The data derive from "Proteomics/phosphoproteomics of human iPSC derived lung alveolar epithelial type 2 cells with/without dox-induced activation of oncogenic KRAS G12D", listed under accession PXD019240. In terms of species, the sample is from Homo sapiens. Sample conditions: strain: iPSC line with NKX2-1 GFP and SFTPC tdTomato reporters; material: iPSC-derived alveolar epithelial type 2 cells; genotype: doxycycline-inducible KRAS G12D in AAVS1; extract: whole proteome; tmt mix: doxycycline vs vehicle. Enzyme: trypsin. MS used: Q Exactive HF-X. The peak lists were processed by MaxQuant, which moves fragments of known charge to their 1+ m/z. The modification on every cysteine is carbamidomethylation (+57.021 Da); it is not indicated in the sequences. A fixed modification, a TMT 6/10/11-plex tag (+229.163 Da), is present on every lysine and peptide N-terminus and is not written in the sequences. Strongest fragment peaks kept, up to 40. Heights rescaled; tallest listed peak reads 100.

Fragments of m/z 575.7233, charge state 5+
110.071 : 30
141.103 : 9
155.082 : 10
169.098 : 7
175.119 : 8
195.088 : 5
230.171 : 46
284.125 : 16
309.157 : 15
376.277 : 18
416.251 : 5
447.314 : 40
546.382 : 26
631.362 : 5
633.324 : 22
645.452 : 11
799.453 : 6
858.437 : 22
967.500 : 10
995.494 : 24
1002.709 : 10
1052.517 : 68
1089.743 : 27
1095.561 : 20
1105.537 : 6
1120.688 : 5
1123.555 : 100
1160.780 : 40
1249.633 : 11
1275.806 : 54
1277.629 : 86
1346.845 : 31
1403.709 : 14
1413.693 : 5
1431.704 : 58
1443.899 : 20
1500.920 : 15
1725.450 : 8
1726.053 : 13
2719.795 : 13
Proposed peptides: {"ATCAPQHGAPGPGPADASKVVAK": "99%"}
Mods: only the fixed ones
Molecular formula: C117[13C]12H211N32[15N]3O36S
Explained intensity: 94%
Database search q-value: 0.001
From protein: Filamin-A (FLNA, P21333)
Neutral mass: 2873.580 Da
Fragment matches:
110.071 : 30 [imm H]
141.103 : 9 [internal AP-CO]
155.082 : 10 [internal PG]
169.098 : 7 [internal AP]
175.119 : 8 [?]
195.088 : 5 [internal HG]
230.171 : 46 [tag ion]
284.125 : 16 [internal PAD]
309.157 : 15 [internal PGPG]
376.277 : 18 [y(1)]
416.251 : 5 [?]
447.314 : 40 [y(2)]
546.382 : 26 [y(3)]
631.362 : 5 [internal DASK]
633.324 : 22 [b(4)]
645.452 : 11 [y(4)]
799.453 : 6 [internal PADASK]
858.437 : 22 [b(6)]
967.500 : 10 [a(7)]
995.494 : 24 [b(7)]
1002.709 : 10 [y(5)]
1052.517 : 68 [b(8)]
1089.743 : 27 [y(6)]
1095.561 : 20 [a(9)]
1105.537 : 6 [b(9)-H2O]
1120.688 : 5 [?]
1123.555 : 100 [b(9)]
1160.780 : 40 [y(7)]
1249.633 : 11 [a(11)]
1275.806 : 54 [y(8)]
1277.629 : 86 [b(11)]
1346.845 : 31 [y(9)]
1403.709 : 14 [a(13)]
1413.693 : 5 [b(13)-H2O]
1431.704 : 58 [b(13)]
1443.899 : 20 [y(10)]
1500.920 : 15 [y(11)]
1725.450 : 8 [?]
1726.053 : 13 [?]
2719.795 : 13 [?]